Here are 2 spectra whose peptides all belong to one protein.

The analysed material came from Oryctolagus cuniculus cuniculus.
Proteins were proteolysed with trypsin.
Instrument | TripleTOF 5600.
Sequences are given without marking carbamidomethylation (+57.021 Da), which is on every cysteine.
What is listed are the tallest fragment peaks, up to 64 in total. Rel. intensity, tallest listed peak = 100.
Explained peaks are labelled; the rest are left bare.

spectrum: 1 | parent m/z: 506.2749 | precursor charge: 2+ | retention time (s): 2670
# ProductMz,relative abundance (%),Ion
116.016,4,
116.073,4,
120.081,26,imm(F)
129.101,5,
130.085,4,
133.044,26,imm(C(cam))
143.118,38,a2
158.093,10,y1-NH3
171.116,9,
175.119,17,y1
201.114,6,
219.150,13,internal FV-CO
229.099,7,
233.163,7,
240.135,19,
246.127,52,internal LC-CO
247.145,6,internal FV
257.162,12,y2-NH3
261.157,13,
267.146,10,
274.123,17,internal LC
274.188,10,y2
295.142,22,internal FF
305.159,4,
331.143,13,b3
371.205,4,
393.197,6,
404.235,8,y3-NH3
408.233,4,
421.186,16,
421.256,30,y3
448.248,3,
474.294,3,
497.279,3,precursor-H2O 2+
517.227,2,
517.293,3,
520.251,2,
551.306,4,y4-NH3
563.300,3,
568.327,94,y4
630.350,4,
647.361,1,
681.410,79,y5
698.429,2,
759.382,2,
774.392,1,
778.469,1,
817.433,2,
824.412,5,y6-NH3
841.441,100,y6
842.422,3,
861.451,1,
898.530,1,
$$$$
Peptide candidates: {"GLCLFFVR": "confident"}

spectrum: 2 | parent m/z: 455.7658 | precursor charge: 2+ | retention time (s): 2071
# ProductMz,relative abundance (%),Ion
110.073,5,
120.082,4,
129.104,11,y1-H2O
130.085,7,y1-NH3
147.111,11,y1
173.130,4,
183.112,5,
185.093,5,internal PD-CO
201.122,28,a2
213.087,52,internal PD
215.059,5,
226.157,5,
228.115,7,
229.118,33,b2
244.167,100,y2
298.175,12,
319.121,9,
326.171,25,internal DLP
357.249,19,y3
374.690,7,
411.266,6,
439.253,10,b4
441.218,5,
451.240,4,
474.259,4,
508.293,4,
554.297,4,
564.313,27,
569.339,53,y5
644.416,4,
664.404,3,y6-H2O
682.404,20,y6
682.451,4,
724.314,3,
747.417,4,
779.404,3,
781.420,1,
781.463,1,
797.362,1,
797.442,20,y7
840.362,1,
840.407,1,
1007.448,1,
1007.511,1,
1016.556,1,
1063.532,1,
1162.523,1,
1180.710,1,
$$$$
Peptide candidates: {"LDLPDIPK": "confident"}

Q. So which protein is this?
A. Dynein axonemal heavy chain 8 (DNAH8, G1T585).